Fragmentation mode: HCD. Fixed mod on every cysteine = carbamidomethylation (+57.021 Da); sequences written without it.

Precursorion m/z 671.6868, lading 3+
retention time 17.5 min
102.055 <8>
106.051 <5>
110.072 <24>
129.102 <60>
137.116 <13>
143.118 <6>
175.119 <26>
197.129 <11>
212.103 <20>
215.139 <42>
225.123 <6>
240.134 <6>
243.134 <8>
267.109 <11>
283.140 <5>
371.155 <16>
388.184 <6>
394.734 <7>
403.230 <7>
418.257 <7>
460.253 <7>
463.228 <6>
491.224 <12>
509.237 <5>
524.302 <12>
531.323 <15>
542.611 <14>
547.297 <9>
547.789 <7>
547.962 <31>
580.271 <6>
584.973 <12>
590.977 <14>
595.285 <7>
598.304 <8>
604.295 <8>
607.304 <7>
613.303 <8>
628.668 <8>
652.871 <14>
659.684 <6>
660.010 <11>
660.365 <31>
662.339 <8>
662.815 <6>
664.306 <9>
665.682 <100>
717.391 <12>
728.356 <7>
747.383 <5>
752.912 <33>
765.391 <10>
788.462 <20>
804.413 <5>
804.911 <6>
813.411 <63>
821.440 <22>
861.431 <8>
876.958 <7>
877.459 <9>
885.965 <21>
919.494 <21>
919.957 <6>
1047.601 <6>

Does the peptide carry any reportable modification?
Negative.

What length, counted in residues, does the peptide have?
It has 16 residues.

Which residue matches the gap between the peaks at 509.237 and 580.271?
The observed gap, 71.034, agrees with the residue mass of alanine (A), 71.037.

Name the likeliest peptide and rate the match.
1. EIEHAEKEKMKEKVER | 0.99

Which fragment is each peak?
a1 102.055
Imm-H 110.072
y1 175.119
a2 215.139
b2-H2O 225.123
b2 243.134
int EH 267.109
y6++ 394.734
y3 403.230
y7++ 460.253
b4-H2O 491.224
b4 509.237
y8++ 524.302
y4 531.323
y13+++ 547.962
b5 580.271
y14+++ 590.977
b10-H2O++ 604.295
b10++ 613.303
y15+++ 628.668
y10++ 652.871
y5 660.365
precursor-H2O+++ 665.682
y11++ 717.391
y12++ 752.912
y6 788.462
y13++ 821.440
y14-H2O++ 876.958
y14-H2O++ isotope 877.459
y14++ 885.965
y7 919.494
y8 1047.601